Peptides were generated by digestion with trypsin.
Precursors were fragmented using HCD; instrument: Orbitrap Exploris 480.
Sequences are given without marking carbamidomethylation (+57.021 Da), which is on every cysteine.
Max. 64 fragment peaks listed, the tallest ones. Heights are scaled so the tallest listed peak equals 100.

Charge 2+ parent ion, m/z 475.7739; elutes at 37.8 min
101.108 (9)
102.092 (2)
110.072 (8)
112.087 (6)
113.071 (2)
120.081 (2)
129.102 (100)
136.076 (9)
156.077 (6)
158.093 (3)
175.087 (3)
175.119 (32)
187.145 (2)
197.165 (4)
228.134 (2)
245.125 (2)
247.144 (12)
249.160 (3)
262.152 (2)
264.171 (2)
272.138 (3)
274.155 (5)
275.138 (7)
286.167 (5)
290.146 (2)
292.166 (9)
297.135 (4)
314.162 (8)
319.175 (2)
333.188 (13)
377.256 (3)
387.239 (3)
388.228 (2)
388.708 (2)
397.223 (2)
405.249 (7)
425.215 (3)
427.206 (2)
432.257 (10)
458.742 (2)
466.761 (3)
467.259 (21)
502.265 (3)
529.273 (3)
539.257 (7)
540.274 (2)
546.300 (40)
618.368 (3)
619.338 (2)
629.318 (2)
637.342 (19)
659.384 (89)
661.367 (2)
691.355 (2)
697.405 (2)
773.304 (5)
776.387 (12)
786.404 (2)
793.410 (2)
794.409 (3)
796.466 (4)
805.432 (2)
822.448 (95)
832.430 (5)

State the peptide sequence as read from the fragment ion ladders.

The uncharged mass of the precursor at m/z 475.7739 (2+) is 949.533 Da.

y ions in order from the C-terminus, measured from water plus a proton (19.018):
y1 175.119: +156.101 = R
y2 262.152: +87.033 = S
y3 333.188: +71.036 = A
y4 432.257: +99.069 = V
y5 546.300: +114.043 = N
y6 659.384: +113.084 = L/I
y7 822.448: +163.064 = Y
From the end of the y ladder to the whole peptide (MH+): 128.09 = K

b series | from N-terminus | start H+ (1.007):
b2 292.166: +291.159 = a gap consistent with K + Y
b3 405.249: +113.083 = L/I
b5 618.368: +213.119 = a gap consistent with G + R, or N + V
Spacing between the final b ion and MH+ minus water: 314.16 = a gap consistent with K + W

The peptide KYINVASR is the match, with a theoretical mass of 949.535 Da. The steps do not tell L from I, so the letters chosen there are not shown by the ladders.

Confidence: confident
Ion assignments: 101.108 (a1), 112.087 (imm. R-NH3), 136.076 (imm. Y), 158.093 (y1-NH3), 175.119 (y1), 228.134 (int(IN)), 245.125 (y2-NH3), 262.152 (y2), 264.171 (a2), 274.155 (b2-H2O), 275.138 (b2-NH3), 292.166 (b2), 333.188 (y3), 377.256 (a3), 387.239 (b3-H2O), 405.249 (b3), 432.257 (y4), 467.259 (precursor-NH3 2+), 502.265 (b4-NH3), 529.273 (y5-NH3), 546.300 (y5), 618.368 (b5), 659.384 (y6), 822.448 (y7)